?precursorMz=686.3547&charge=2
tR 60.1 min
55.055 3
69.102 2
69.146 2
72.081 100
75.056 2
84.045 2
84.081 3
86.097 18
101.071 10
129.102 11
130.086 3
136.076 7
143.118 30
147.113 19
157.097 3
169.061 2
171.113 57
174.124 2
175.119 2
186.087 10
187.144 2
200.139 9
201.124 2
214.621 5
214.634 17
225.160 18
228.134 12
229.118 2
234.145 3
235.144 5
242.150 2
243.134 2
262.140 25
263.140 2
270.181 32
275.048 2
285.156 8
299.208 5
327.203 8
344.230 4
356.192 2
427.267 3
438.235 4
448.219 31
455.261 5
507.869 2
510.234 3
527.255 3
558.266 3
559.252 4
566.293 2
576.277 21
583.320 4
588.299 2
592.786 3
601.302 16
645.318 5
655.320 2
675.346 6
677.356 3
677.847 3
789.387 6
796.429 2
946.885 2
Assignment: GLVGQQNVQWDK
Match confidence: secure
Lower-ranked matches: none found
Modified residues: none; Molecular formula: C60H94N18O19; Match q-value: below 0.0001; Source protein: 6-phosphogluconolactonase (CNAG_01216, J9VKE5); Protein positions: 57-68; Organism: Cryptococcus neoformans
Assigned peaks:
- 147.113: y1
- 262.140: y2
- 448.219: y3
- 576.277: y4
- 675.346: y5
- 789.387: y6
- 601.302: y10++
- 171.113: b2
- 270.181: b3
- 327.203: b4
- 455.261: b5
- 583.320: b6
- 796.429: b8
- 129.102: y1-H2O
- 130.086: y1-NH3
- 558.266: y4-H2O
- 559.252: y4-NH3
- 592.786: y10-NH3++
- 438.235: b5-NH3
- 566.293: b6-NH3
- 143.118: a2
- 299.208: a4
- 427.267: a5
- 677.847: parent-NH3++
- 157.097: int(VG)
- 186.087: int(GQ)
- 200.139: int(VQ-CO)
- 228.134: int(VQ)
- 285.156: int(VGQ)
- 72.081: imm. V
- 84.045: imm. Q-NH3
- 84.081: imm. K-NH3
- 86.097: imm. L/I
- 101.071: imm. Q

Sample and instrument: Species: Cryptococcus neoformans VNI. Experimental condition: strain: clinical isolate 2807 (VNI); material: cytoplasmic protein extract of yeast cells; medium: minimal medium. Protease: trypsin. Mass spectrometer used: Q Exactive HF.